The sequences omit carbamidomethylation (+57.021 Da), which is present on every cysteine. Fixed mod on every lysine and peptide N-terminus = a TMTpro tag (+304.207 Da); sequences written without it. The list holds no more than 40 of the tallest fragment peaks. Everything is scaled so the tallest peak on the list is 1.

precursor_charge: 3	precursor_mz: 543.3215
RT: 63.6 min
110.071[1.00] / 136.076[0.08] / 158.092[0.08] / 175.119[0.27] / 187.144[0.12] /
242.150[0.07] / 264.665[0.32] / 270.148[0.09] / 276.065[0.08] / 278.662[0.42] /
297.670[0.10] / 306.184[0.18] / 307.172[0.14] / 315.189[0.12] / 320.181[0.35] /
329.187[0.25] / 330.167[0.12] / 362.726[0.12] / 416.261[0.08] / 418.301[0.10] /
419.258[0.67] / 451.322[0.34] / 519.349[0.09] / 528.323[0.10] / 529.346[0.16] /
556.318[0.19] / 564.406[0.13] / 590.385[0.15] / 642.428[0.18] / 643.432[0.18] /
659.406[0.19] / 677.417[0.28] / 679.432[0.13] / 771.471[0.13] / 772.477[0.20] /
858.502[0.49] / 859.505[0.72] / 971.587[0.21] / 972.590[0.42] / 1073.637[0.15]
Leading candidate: NHTLSELLQLR
Chance of being right: 99%
Next best: none
Mods: only the fixed ones
Molecular formula: C65[13C]7H123N19[15N]2O21
Error: +3.0 ppm
Share of listed intensity explained: 53%
Bonds covered: 9 of 10
From protein: E3 ubiquitin-protein ligase TRIM47 (TRIM47, Q96LD4)
Location: 70-80
Organism: Homo sapiens
Precursor neutral mass: 1626.943 Da
Order not fixed by the main ion series: Q9-L10
Labelled peaks:
Imm-H: 110.07
y1-NH3: 158.09
y1: 175.12
int(LQ): 242.15
b2-NH3 2+: 270.15
b2 2+: 278.66
b3-H2O 2+: 320.18
b3 2+: 329.19
int(LSE): 330.17
y3: 416.26
b1: 419.26
a2: 528.32
y4: 529.35
b2: 556.32
y5: 642.43
y6: 771.47
y7: 858.50
y8: 971.59

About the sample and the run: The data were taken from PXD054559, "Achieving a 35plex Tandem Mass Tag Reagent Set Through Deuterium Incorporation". Taxon: Homo sapiens. Sample details: material: cells. Enzyme used for proteolysis: trypsin. MS2 fragmentation method: HCD.